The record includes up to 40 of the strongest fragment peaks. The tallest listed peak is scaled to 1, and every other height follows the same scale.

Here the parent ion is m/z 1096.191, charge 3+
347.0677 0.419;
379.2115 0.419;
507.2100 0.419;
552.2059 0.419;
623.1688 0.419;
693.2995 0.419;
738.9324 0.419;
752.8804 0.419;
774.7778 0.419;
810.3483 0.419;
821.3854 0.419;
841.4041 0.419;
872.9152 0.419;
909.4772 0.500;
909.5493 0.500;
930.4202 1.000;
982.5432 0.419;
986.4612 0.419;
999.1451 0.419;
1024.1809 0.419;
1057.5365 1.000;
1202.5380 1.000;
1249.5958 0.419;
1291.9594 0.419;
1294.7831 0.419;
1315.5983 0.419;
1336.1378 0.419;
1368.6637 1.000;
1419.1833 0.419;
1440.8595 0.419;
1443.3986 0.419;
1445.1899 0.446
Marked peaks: y3 379.2115; y14++ 872.9152; y8-H2O 909.4772; y15++ 930.4202; b16++ 986.4612; y10 1202.5380; y11 1315.5983; b23++ 1419.1833
Leading candidate: SESFTYLNLPFKDDKWLC(+57.02)DSYINAFGR
Conf.: possible, 60%
Other contenders: another sequence or form (possible, 40%)
Neutral mass: 3285.551 Da

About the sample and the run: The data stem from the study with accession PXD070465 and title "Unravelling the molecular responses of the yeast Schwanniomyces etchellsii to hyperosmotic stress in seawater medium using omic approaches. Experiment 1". Schwanniomyces etchellsii was grown in freshwater-based (YPD) or seawater-based (SW-YPD) medium and sampled at different growth stages. Proteomes were compared to find molecular features behind its halotolerance. Sample conditions: organism: Schwanniomyces etchellsii; strain: CECT 11406; material: yeast cells. Digest: trypsin. For these measurements the instrument was TripleTOF 6600+.